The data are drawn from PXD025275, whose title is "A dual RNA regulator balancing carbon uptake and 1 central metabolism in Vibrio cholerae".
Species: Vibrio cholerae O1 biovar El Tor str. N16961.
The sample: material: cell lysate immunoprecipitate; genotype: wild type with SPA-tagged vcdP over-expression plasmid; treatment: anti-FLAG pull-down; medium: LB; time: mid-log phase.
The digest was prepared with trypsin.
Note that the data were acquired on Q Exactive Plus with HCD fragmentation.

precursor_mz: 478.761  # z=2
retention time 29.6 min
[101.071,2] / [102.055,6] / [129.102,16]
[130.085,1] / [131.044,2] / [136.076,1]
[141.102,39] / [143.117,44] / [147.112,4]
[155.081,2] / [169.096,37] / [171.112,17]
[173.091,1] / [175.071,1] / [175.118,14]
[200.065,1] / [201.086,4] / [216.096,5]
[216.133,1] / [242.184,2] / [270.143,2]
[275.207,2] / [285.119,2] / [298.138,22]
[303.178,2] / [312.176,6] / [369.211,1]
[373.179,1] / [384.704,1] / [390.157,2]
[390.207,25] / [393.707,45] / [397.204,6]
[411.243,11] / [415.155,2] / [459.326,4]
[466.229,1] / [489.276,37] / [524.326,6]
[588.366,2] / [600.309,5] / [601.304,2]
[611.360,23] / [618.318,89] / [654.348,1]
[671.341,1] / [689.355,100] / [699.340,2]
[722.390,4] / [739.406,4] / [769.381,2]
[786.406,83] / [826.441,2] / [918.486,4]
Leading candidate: AVPAEVSQR (almost certain)
Mods: none
Molecular formula: C40H69N13O14
Theoretical neutral mass: 955.5087 Da
Matched intensity: 84%
Bonds covered: 7 of 8
Protein match: NH(3)-dependent NAD(+) synthetase (nadE, Q9KMW1)
Residues: 248-256
Taxon: Vibrio cholerae
Marked peaks: 101.071 is imm. Q | 102.055 is imm. E | 141.102 is PA-CO internal | 143.117 is a2 | 169.096 is PA internal | 171.112 is b2 | 173.091 is AE-CO internal | 175.118 is y1 | 201.086 is AE internal | 216.096 is SQ internal | 298.138 is PAE internal | 303.178 is y2 | 373.179 is y3-NH3 | 384.704 is y7-H2O++ | 390.207 is y3 | 393.707 is y7++ | 397.204 is VPAE internal | 489.276 is y4 | 600.309 is y5-H2O | 618.318 is y5 | 654.348 is b7 | 671.341 is y6-H2O | 689.355 is y6 | 769.381 is y7-NH3 | 786.406 is y7